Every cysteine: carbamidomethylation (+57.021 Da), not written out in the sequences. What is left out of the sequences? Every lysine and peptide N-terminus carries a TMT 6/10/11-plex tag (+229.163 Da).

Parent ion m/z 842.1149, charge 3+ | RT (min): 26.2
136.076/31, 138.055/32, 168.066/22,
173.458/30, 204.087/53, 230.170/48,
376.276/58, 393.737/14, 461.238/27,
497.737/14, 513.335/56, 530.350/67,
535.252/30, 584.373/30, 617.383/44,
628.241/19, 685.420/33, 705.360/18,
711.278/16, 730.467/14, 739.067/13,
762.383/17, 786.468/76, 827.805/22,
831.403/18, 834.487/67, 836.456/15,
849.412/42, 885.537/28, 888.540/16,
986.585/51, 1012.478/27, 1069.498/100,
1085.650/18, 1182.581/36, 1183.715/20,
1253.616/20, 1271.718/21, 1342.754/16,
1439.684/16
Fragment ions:
1069.498	b8+
786.468	y5+
376.276	y1+
513.335	y2+
986.585	y7+
230.170	whole tag
849.412	b6+
1182.581	b9+
685.420	y4+
136.076	Y immonium
584.373	y3+
885.537	y6+
1012.478	b7+
461.238	b2+
1271.718	y10+
1253.616	b10+
1085.650	y8+
705.360	b4+
831.403	b6-H2O+
762.383	b5+
1342.754	y11+
1439.684	b12+
393.737	y5++
Ranking:
  CAPFGSYGIAGEVTVTTAHK: high
Modifications: only the fixed ones
Elemental formula: C107[13C]8H180N26[15N]2O33S
Error: +1.2 ppm
Explained intensity: 62%
Bond coverage: 16 of 19
Measured neutral mass: 2523.323 Da
Order not shown by the fragments: C1-A2, P3-F4, G11-E12

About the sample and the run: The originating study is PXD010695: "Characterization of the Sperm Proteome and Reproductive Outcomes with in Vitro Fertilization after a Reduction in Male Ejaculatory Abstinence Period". Source species: Homo sapiens. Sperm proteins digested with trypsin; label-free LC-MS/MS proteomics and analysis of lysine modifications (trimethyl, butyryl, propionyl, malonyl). Conditions of this sample: material: sperm from semen; clinical group: normal. The enzyme used for digestion was trypsin. The measurements used Orbitrap Fusion as the mass spectrometer and HCD for fragmentation.